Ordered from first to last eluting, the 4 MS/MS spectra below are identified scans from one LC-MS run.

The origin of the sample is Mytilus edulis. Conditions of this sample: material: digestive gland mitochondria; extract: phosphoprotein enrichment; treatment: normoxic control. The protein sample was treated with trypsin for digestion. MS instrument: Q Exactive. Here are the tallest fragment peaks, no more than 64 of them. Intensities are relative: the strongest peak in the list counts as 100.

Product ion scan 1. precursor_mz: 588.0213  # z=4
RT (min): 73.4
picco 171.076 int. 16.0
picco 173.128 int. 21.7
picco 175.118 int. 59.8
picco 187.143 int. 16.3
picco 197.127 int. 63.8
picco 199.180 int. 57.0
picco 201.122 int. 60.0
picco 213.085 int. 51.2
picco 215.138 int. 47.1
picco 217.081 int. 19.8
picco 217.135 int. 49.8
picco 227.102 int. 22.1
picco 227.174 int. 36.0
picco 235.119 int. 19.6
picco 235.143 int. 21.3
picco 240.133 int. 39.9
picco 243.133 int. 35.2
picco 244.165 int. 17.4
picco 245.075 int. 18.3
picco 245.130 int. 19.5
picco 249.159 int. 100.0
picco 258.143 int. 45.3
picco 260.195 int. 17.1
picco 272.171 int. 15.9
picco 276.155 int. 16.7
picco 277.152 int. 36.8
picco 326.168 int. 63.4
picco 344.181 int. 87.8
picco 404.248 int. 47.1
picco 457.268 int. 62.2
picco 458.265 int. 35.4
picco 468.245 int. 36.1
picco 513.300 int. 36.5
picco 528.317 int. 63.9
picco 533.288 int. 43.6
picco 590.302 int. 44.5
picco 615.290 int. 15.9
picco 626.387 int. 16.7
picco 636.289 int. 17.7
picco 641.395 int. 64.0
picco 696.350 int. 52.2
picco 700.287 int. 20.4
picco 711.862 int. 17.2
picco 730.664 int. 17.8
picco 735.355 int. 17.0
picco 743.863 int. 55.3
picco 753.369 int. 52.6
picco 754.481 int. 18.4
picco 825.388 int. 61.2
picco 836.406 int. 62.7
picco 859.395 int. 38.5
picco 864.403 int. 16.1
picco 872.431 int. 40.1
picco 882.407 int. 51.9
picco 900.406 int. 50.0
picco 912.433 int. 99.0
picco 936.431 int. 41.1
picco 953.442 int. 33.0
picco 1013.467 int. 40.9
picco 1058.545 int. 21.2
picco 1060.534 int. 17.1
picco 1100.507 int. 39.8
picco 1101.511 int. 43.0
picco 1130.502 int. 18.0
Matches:
1. MNQIKDEIEM[Oxidation]STSEYEKEK selected as M+1 | 0.98
Calculated monoisotopic mass: 2347.0559 Da
Ion assignments:
picco 171.076 int. 16.0 n/a
picco 173.128 int. 21.7 n/a
picco 175.118 int. 59.8 n/a
picco 187.143 int. 16.3 n/a
picco 197.127 int. 63.8 n/a
picco 199.180 int. 57.0 n/a
picco 201.122 int. 60.0 n/a
picco 213.085 int. 51.2 n/a
picco 215.138 int. 47.1 n/a
picco 217.081 int. 19.8 n/a
picco 217.135 int. 49.8 n/a
picco 227.102 int. 22.1 n/a
picco 227.174 int. 36.0 n/a
picco 235.119 int. 19.6 n/a
picco 235.143 int. 21.3 n/a
picco 240.133 int. 39.9 n/a
picco 243.133 int. 35.2 n/a
picco 244.165 int. 17.4 n/a
picco 245.075 int. 18.3 n/a
picco 245.130 int. 19.5 n/a
picco 249.159 int. 100.0 n/a
picco 258.143 int. 45.3 y_2-H2O
picco 260.195 int. 17.1 n/a
picco 272.171 int. 15.9 n/a
picco 276.155 int. 16.7 y_2
picco 277.152 int. 36.8 n/a
picco 326.168 int. 63.4 n/a
picco 344.181 int. 87.8 n/a
picco 404.248 int. 47.1 y_3
picco 457.268 int. 62.2 n/a
picco 458.265 int. 35.4 n/a
picco 468.245 int. 36.1 n/a
picco 513.300 int. 36.5 n/a
picco 528.317 int. 63.9 n/a
picco 533.288 int. 43.6 y_4
picco 590.302 int. 44.5 n/a
picco 615.290 int. 15.9 n/a
picco 626.387 int. 16.7 n/a
picco 636.289 int. 17.7 n/a
picco 641.395 int. 64.0 n/a
picco 696.350 int. 52.2 y_5
picco 700.287 int. 20.4 n/a
picco 711.862 int. 17.2 n/a
picco 730.664 int. 17.8 n/a
picco 735.355 int. 17.0 n/a
picco 743.863 int. 55.3 n/a
picco 753.369 int. 52.6 n/a
picco 754.481 int. 18.4 n/a
picco 825.388 int. 61.2 y_6
picco 836.406 int. 62.7 n/a
picco 859.395 int. 38.5 b_7
picco 864.403 int. 16.1 n/a
picco 872.431 int. 40.1 n/a
picco 882.407 int. 51.9 n/a
picco 900.406 int. 50.0 n/a
picco 912.433 int. 99.0 y_7
picco 936.431 int. 41.1 n/a
picco 953.442 int. 33.0 n/a
picco 1013.467 int. 40.9 y_8
picco 1058.545 int. 21.2 n/a
picco 1060.534 int. 17.1 n/a
picco 1100.507 int. 39.8 y_9
picco 1101.511 int. 43.0 b_9
picco 1130.502 int. 18.0 n/a

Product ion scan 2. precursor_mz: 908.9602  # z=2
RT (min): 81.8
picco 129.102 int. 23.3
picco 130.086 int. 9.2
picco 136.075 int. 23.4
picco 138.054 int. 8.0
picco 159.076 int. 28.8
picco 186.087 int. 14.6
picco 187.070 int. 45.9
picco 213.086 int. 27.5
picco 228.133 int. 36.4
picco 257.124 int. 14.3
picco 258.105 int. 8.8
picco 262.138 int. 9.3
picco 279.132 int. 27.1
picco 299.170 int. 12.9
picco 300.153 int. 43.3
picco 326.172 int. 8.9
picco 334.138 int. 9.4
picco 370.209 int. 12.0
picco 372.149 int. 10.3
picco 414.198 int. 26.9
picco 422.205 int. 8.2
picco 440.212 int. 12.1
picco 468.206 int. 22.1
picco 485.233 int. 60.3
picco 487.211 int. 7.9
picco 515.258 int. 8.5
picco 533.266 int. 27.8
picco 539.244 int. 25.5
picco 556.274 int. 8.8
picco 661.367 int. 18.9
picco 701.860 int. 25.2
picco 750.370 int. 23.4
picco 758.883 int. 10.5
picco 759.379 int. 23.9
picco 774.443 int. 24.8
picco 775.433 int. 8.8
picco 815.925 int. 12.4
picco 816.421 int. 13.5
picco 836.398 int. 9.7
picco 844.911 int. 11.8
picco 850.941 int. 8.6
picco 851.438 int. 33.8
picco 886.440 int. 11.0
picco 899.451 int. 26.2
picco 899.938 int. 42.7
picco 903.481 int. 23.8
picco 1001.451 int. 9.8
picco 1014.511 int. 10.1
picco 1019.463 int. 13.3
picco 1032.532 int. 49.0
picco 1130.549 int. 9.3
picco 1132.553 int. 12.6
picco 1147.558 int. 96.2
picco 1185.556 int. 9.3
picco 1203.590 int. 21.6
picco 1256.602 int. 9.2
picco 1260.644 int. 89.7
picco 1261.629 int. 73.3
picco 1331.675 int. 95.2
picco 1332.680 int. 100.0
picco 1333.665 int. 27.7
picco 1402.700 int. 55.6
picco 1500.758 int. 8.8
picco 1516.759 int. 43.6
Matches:
1. DALNAAIDEEIKRDDK selected as M+1 | 0.99
Calculated monoisotopic mass: 1814.9010 Da
Ion assignments:
picco 129.102 int. 23.3 y_1-H2O
picco 130.086 int. 9.2 y_1-NH3
picco 136.075 int. 23.4 n/a
picco 138.054 int. 8.0 n/a
picco 159.076 int. 28.8 a_2
picco 186.087 int. 14.6 internal NA
picco 187.070 int. 45.9 b_2
picco 213.086 int. 27.5 n/a
picco 228.133 int. 36.4 internal LN
picco 257.124 int. 14.3 internal NAA
picco 258.105 int. 8.8 n/a
picco 262.138 int. 9.3 y_2
picco 279.132 int. 27.1 n/a
picco 299.170 int. 12.9 internal ALN
picco 300.153 int. 43.3 b_3
picco 326.172 int. 8.9 n/a
picco 334.138 int. 9.4 n/a
picco 370.209 int. 12.0 internal ALNA
picco 372.149 int. 10.3 n/a
picco 414.198 int. 26.9 b_4
picco 422.205 int. 8.2 n/a
picco 440.212 int. 12.1 n/a
picco 468.206 int. 22.1 b_5-NH3
picco 485.233 int. 60.3 b_5
picco 487.211 int. 7.9 n/a
picco 515.258 int. 8.5 y_4-H2O
picco 533.266 int. 27.8 y_4
picco 539.244 int. 25.5 b_6-NH3
picco 556.274 int. 8.8 b_6
picco 661.367 int. 18.9 y_5
picco 701.860 int. 25.2 y_12++
picco 750.370 int. 23.4 y_13-NH3++
picco 758.883 int. 10.5 y_13++
picco 759.379 int. 23.9 y_13++ isotope
picco 774.443 int. 24.8 y_6
picco 775.433 int. 8.8 n/a
picco 815.925 int. 12.4 n/a
picco 816.421 int. 13.5 n/a
picco 836.398 int. 9.7 n/a
picco 844.911 int. 11.8 n/a
picco 850.941 int. 8.6 y_15++
picco 851.438 int. 33.8 y_15++ isotope
picco 886.440 int. 11.0 n/a
picco 899.451 int. 26.2 prec-H2O++
picco 899.938 int. 42.7 prec-NH3++
picco 903.481 int. 23.8 y_7
picco 1001.451 int. 9.8 n/a
picco 1014.511 int. 10.1 y_8-H2O
picco 1019.463 int. 13.3 n/a
picco 1032.532 int. 49.0 y_8
picco 1130.549 int. 9.3 y_9-NH3
picco 1132.553 int. 12.6 n/a
picco 1147.558 int. 96.2 y_9
picco 1185.556 int. 9.3 n/a
picco 1203.590 int. 21.6 n/a
picco 1256.602 int. 9.2 n/a
picco 1260.644 int. 89.7 y_10
picco 1261.629 int. 73.3 n/a
picco 1331.675 int. 95.2 y_11
picco 1332.680 int. 100.0 y_11 isotope
picco 1333.665 int. 27.7 n/a
picco 1402.700 int. 55.6 y_12
picco 1500.758 int. 8.8 n/a
picco 1516.759 int. 43.6 y_13

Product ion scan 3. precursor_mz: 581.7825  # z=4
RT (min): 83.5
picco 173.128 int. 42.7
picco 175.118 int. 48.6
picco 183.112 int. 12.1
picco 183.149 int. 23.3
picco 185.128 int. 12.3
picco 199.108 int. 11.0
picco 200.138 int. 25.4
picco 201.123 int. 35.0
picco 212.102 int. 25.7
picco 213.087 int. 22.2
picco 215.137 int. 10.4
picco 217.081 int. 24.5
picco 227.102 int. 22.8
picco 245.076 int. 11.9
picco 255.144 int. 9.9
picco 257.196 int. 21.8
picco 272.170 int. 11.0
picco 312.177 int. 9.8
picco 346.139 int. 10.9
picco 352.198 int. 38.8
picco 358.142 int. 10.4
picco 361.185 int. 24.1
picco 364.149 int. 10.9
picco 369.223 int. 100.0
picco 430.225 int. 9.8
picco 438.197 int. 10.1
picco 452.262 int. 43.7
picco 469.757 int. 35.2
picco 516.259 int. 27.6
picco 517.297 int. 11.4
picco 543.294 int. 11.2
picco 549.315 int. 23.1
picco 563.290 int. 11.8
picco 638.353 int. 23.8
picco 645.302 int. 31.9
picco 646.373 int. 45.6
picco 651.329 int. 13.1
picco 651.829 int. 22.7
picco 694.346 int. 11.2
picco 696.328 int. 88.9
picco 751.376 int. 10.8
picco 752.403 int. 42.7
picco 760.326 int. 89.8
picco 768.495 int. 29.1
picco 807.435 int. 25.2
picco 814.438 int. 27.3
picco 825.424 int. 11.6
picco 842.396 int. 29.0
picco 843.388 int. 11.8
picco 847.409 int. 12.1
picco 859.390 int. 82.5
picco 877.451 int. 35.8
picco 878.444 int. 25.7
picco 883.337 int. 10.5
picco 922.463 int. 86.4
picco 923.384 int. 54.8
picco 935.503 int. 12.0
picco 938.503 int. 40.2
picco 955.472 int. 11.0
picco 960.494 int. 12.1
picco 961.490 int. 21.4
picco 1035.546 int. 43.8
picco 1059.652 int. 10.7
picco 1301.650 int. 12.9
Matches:
1. KKPNPEMLFTDVYDEM[Oxidation]PPR selected as M+1 | 0.99
Calculated monoisotopic mass: 2322.1024 Da
Ion assignments:
picco 173.128 int. 42.7 n/a
picco 175.118 int. 48.6 y_1
picco 183.112 int. 12.1 n/a
picco 183.149 int. 23.3 n/a
picco 185.128 int. 12.3 n/a
picco 199.108 int. 11.0 n/a
picco 200.138 int. 25.4 n/a
picco 201.123 int. 35.0 n/a
picco 212.102 int. 25.7 n/a
picco 213.087 int. 22.2 n/a
picco 215.137 int. 10.4 n/a
picco 217.081 int. 24.5 n/a
picco 227.102 int. 22.8 n/a
picco 245.076 int. 11.9 n/a
picco 255.144 int. 9.9 y_2-NH3
picco 257.196 int. 21.8 b_2
picco 272.170 int. 11.0 y_2
picco 312.177 int. 9.8 n/a
picco 346.139 int. 10.9 internal FTD-H2O
picco 352.198 int. 38.8 y_3-NH3
picco 358.142 int. 10.4 internal PEM
picco 361.185 int. 24.1 n/a
picco 364.149 int. 10.9 internal FTD
picco 369.223 int. 100.0 y_3
picco 430.225 int. 9.8 n/a
picco 438.197 int. 10.1 internal PNPE
picco 452.262 int. 43.7 y_4-CH4SO
picco 469.757 int. 35.2 b_8++
picco 516.259 int. 27.6 y_4
picco 517.297 int. 11.4 n/a
picco 543.294 int. 11.2 b_9++
picco 549.315 int. 23.1 n/a
picco 563.290 int. 11.8 n/a
picco 638.353 int. 23.8 n/a
picco 645.302 int. 31.9 y_5
picco 646.373 int. 45.6 n/a
picco 651.329 int. 13.1 b_11++
picco 651.829 int. 22.7 b_11++ isotope
picco 694.346 int. 11.2 n/a
picco 696.328 int. 88.9 y_6-CH4SO
picco 751.376 int. 10.8 n/a
picco 752.403 int. 42.7 n/a
picco 760.326 int. 89.8 y_6
picco 768.495 int. 29.1 n/a
picco 807.435 int. 25.2 n/a
picco 814.438 int. 27.3 n/a
picco 825.424 int. 11.6 b_7
picco 842.396 int. 29.0 n/a
picco 843.388 int. 11.8 n/a
picco 847.409 int. 12.1 n/a
picco 859.390 int. 82.5 y_7-CH4SO
picco 877.451 int. 35.8 n/a
picco 878.444 int. 25.7 n/a
picco 883.337 int. 10.5 n/a
picco 922.463 int. 86.4 n/a
picco 923.384 int. 54.8 y_7
picco 935.503 int. 12.0 n/a
picco 938.503 int. 40.2 b_8
picco 955.472 int. 11.0 n/a
picco 960.494 int. 12.1 n/a
picco 961.490 int. 21.4 n/a
picco 1035.546 int. 43.8 n/a
picco 1059.652 int. 10.7 n/a
picco 1301.650 int. 12.9 b_11

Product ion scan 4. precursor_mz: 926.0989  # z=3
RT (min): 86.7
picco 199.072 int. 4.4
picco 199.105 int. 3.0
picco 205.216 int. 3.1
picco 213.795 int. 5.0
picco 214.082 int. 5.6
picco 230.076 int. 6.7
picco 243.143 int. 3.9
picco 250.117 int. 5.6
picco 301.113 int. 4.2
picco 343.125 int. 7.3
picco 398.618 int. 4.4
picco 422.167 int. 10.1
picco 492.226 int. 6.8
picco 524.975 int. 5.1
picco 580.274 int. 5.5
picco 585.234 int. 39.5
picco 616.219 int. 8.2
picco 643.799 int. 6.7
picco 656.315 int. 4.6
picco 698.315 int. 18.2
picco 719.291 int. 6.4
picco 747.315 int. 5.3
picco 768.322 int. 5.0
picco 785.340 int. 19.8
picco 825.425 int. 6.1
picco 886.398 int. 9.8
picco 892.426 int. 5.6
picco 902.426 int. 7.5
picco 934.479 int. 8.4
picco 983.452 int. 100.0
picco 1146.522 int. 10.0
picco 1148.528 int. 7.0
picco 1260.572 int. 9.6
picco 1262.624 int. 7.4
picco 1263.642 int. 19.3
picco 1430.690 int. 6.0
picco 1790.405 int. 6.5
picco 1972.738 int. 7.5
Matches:
1. SGSEGSEILNKNEGLNYPTSIYC[Carbamidomethyl]DK selected as M+1 | 0.85
2. something unlisted | 0.15
Calculated monoisotopic mass: 2774.2705 Da
Ion assignments:
picco 199.072 int. 4.4 n/a
picco 199.105 int. 3.0 n/a
picco 205.216 int. 3.1 n/a
picco 213.795 int. 5.0 n/a
picco 214.082 int. 5.6 b_3-H2O
picco 230.076 int. 6.7 n/a
picco 243.143 int. 3.9 internal NK
picco 250.117 int. 5.6 n/a
picco 301.113 int. 4.2 internal NEG
picco 343.125 int. 7.3 b_4-H2O
picco 398.618 int. 4.4 n/a
picco 422.167 int. 10.1 y_3
picco 492.226 int. 6.8 y_8++
picco 524.975 int. 5.1 n/a
picco 580.274 int. 5.5 n/a
picco 585.234 int. 39.5 y_4
picco 616.219 int. 8.2 b_7-H2O
picco 643.799 int. 6.7 n/a
picco 656.315 int. 4.6 n/a
picco 698.315 int. 18.2 y_5
picco 719.291 int. 6.4 n/a
picco 747.315 int. 5.3 b_8
picco 768.322 int. 5.0 y_6-NH3
picco 785.340 int. 19.8 y_6
picco 825.425 int. 6.1 n/a
picco 886.398 int. 9.8 y_7
picco 892.426 int. 5.6 y_15-H2O++
picco 902.426 int. 7.5 n/a
picco 934.479 int. 8.4 n/a
picco 983.452 int. 100.0 y_8
picco 1146.522 int. 10.0 y_9
picco 1148.528 int. 7.0 n/a
picco 1260.572 int. 9.6 y_10
picco 1262.624 int. 7.4 n/a
picco 1263.642 int. 19.3 n/a
picco 1430.690 int. 6.0 y_12
picco 1790.405 int. 6.5 n/a
picco 1972.738 int. 7.5 n/a